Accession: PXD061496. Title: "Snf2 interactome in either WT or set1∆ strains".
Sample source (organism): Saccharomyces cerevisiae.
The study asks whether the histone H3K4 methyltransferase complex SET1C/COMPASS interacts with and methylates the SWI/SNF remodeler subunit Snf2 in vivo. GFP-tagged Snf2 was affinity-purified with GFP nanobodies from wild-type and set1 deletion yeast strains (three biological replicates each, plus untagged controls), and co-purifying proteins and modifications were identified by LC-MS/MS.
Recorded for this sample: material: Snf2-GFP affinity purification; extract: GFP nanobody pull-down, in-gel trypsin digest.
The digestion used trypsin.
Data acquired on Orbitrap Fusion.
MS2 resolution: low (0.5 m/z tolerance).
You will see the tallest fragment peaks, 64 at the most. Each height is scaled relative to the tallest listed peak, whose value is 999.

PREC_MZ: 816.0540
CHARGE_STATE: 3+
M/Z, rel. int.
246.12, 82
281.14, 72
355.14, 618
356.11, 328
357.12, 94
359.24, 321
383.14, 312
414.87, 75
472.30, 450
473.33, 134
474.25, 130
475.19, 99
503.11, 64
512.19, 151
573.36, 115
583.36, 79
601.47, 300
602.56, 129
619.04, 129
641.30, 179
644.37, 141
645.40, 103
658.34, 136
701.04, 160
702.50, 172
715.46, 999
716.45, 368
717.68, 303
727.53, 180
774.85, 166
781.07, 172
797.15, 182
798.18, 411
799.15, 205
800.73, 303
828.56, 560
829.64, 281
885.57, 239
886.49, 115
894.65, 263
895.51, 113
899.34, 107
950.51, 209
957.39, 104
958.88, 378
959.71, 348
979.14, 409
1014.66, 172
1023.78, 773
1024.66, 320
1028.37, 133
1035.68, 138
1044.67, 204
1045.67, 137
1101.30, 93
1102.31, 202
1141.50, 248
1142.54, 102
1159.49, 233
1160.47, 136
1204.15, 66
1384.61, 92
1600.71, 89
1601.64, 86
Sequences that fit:
  ES[Formyl]GVEEEEELKDSEINEILAR: 0.75
  [Formyl]-ESGVEEEEELKDSEINEILAR: 0.05
Localization is not certain.
Source protein: Transcription regulatory protein SNF2 (SNF2, P22082); Position in protein: 1269-1289; Species: Saccharomyces cerevisiae; Neutral mass: 2445.140 Da
Peaks accounted for for the first candidate: y2 at 246.12; y3 at 359.24; b4-H2O at 383.14; y7 2+ at 414.87; y4 at 472.30; y4 iso1 at 473.33; b5-H2O at 512.19; y5-H2O at 583.36; y5 at 601.47; y5 iso1 at 602.56; b6-H2O at 641.30; b11 2+ or y11 2+ at 644.37; y12 2+ at 701.04; y6 at 715.46; y6 iso1 at 716.45; y7 at 828.56; y7 iso1 at 829.64; y15-H2O 2+ at 885.57; y15 2+ at 894.65; b8-H2O at 899.34; y16 2+ at 958.88; b17-H2O 2+ at 979.14; y17-H2O 2+ at 1014.66; y17 2+ at 1023.78; b9-H2O at 1028.37; b18-H2O 2+ at 1035.68; y9 or b18 2+ at 1044.67; b19 2+ at 1101.30; b10-H2O at 1141.50; b10-H2O iso1 at 1142.54; b10 at 1159.49; b10 iso1 at 1160.47; b12-H2O at 1384.61; b14-H2O at 1600.71; b14-H2O iso1 at 1601.64